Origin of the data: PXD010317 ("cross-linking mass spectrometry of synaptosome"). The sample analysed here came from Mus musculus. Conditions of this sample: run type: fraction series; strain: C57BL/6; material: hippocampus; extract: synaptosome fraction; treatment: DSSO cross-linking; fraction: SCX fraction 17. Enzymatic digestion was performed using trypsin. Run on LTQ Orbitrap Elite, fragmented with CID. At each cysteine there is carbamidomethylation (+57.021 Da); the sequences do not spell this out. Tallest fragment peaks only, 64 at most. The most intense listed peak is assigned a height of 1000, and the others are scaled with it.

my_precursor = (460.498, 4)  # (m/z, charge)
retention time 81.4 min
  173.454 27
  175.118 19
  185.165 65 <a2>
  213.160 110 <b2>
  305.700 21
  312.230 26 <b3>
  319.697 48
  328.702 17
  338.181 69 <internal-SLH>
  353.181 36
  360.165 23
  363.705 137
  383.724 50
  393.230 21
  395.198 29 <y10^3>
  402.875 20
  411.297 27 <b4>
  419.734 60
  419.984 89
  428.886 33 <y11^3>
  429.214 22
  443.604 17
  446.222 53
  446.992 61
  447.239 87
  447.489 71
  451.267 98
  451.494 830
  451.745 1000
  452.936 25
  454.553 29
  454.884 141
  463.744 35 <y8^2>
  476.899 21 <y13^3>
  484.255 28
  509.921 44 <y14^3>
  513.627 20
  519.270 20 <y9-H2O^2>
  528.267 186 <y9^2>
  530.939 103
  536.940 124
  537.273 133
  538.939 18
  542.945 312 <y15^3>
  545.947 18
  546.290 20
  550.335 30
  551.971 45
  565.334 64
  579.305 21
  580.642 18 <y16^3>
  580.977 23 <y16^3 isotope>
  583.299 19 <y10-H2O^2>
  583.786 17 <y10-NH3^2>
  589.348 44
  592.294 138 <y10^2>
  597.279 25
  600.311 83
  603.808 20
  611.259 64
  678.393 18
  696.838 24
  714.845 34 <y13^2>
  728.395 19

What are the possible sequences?
VLVVGSTQESLHGFTHK 0.98

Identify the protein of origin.
BBSome complex member BBS1 (Bbs1, Q3V3N7), residues 301 to 317.

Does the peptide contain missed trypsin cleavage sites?
No missed cleavages.

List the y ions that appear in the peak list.
y8, y9, y10, y11, y13, y14, y15 and y16.

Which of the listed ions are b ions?
b2, b3 and b4.